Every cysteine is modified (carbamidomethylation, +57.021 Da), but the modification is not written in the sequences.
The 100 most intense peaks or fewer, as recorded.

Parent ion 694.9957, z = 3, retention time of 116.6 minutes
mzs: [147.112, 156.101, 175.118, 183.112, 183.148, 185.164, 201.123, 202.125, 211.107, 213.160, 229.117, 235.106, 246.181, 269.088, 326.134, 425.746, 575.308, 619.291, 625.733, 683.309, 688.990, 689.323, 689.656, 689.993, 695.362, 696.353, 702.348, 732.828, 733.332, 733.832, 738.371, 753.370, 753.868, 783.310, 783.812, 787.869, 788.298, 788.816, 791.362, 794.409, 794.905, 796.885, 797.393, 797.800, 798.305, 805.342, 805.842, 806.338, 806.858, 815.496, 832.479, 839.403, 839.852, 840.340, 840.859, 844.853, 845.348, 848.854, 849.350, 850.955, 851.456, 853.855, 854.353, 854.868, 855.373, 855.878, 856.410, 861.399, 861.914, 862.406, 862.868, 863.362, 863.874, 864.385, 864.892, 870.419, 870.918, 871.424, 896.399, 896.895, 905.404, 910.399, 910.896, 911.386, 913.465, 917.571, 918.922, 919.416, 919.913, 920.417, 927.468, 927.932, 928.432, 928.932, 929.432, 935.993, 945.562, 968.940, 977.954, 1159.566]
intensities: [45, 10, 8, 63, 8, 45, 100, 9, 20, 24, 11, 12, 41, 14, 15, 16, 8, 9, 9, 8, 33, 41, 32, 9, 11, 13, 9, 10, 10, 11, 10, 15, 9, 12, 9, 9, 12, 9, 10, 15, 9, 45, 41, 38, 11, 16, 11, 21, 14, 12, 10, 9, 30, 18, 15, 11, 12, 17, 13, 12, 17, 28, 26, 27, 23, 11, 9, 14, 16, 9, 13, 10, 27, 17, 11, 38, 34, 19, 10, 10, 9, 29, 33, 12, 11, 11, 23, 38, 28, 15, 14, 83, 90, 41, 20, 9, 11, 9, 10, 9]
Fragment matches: 147.112: y1; 246.181: y2; 815.496: y8; 753.370: y13^2+; 796.885: y14^2+; 870.419: y15^2+; 927.932: y16^2+; 229.117: b2; 791.362: b7; 861.914: y15-NH3^2+; 918.922: y16-H2O^2+; 919.416: y16-NH3^2+; 211.107: b2-H2O; 326.134: b3-H2O; 201.123: a2; 688.990: p-H2O^3+; 202.125: a2 isotope; 689.323: p-H2O^3+ isotope; 689.656: p-H2O^3+ 2nd isotope; 689.993: p-H2O^3+ 3rd isotope; 753.868: y13^2+ isotope; 797.393: y14^2+ isotope; 870.918: y15^2+ isotope; 871.424: y15^2+ 2nd isotope; 919.913: y16-NH3^2+ isotope; 920.417: y16-NH3^2+ 2nd isotope; 928.432: y16^2+ isotope; 928.932: y16^2+ 2nd isotope; 929.432: y16^2+ 3rd isotope
Candidates: {"EVDFSNVYFEAGQSLLVK plus a calcium ion in place of two protons (+37.947 Da), site not determined": "90%"}
Protein: Glutamine ABC transporter (Glutamine-binding lipoprotein) (BATR1942_11435, A0ABM5LZH1) | Protein positions: 128-145

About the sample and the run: This one is from Bacillus atrophaeus ATCC 9372. Experimental condition: strain: ATCC 9372; material: spores; extract: SDS-PAGE single band, trypsin digest. The proteins were cleaved with trypsin. The instrument was Q Exactive HF.